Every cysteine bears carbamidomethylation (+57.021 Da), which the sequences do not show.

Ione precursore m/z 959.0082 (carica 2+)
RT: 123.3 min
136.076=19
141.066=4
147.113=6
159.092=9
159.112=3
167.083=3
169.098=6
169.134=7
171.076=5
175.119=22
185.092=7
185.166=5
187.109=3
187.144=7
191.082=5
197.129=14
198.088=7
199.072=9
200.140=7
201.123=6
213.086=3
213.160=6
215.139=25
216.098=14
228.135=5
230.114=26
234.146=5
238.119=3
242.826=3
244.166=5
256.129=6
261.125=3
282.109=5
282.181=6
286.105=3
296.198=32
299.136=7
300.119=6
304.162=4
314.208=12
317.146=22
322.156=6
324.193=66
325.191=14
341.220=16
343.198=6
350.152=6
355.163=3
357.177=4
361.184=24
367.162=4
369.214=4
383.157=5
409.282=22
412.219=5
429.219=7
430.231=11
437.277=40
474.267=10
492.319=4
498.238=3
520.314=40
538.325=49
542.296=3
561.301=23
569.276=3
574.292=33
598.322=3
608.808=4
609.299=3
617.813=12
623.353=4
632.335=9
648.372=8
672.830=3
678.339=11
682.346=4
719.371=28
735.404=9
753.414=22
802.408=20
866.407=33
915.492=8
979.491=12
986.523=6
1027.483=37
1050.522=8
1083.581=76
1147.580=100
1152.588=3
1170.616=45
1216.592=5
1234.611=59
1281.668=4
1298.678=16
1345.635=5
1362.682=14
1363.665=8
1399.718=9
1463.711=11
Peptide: QIVLTQSPAIM(+15.99)SASLGER - 0.99
Modified residues: oxidation on M11; Formula: C81H141N23O28S; Calculated mass: 1916.0037 Da; Intensity explained: 76%; Specificity: one end was not made by the enzyme; Order taken from the database: Q1-V3
Peaks accounted for: {"167.083": "internal-SP-H2O", "169.098": "internal-PA", "175.119": "y1", "185.092": "internal-SP", "185.166": "internal-IV-CO", "187.144": "internal-LT-CO", "197.129": "internal-LT-H2O", "198.088": "internal-QS-H2O", "201.123": "internal-SL", "213.160": "internal-IV", "215.139": "internal-LT", "216.098": "internal-QS", "230.114": "internal-TQ", "238.119": "internal-SPA-H2O", "256.129": "internal-SPA", "261.125": "internal-IM(+15.99)", "282.181": "internal-PAI", "296.198": "internal-VLT-H2O", "299.136": "internal-TQS-H2O", "304.162": "y2", "314.208": "internal-VLT", "317.146": "internal-TQS", "324.193": "b3-NH3", "341.220": "b3", "343.198": "internal-LTQ", "361.184": "y3", "369.214": "internal-SPAI", "429.219": "internal-PAIM(+15.99)", "430.231": "internal-LTQS", "437.277": "b4-NH3", "474.267": "y4", "538.325": "b5-NH3", "542.296": "y11-CH4SO^2", "561.301": "y5", "574.292": "y11^2", "608.808": "y12-H2O^2", "609.299": "y12-NH3^2", "617.813": "y12^2", "632.335": "y6", "672.830": "y13-H2O^2", "719.371": "y7", "753.414": "b7-NH3", "802.408": "y8-CH4SO", "866.407": "y8", "915.492": "y9-CH4SO", "979.491": "y9", "986.523": "y10-CH4SO", "1050.522": "y10", "1083.581": "y11-CH4SO", "1147.580": "y11", "1170.616": "y12-CH4SO", "1216.592": "y12-H2O", "1234.611": "y12", "1298.678": "y13-CH4SO", "1345.635": "y13-NH3", "1362.682": "y13", "1399.718": "y14-CH4SO", "1463.711": "y14"}

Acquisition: The protease used was trypsin. Precursors were fragmented using HCD; instrument: Q Exactive HF.